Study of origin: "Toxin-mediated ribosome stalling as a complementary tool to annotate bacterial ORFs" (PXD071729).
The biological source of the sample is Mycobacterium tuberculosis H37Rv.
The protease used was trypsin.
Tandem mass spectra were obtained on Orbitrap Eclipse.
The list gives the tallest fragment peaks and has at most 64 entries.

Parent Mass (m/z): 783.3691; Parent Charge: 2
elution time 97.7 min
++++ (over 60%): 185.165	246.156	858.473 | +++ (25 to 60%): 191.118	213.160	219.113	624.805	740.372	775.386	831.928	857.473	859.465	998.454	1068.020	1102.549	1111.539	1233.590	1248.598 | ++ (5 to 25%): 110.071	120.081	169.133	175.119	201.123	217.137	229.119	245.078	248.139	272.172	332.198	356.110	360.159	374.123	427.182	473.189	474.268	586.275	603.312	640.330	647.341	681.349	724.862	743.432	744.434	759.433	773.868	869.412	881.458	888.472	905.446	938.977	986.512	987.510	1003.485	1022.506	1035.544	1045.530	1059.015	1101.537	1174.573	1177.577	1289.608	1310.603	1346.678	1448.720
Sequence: SPADC[Carbamidomethyl]FETALEAVR - strong
Calculated mass: 1564.7192 Da; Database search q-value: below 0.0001; Protein: 2-oxoglutarate oxidoreductase subunit KorA (korA, O53182); Location: 394-407; Measured neutral mass: 1564.724 Da
What each peak is: 120.081: imm(F) | 175.119: y1 | 474.268: y4 | 759.433: y7 | 888.472: y8 | 1035.544: y9 | 1177.577: y10-H2O | 1310.603: y11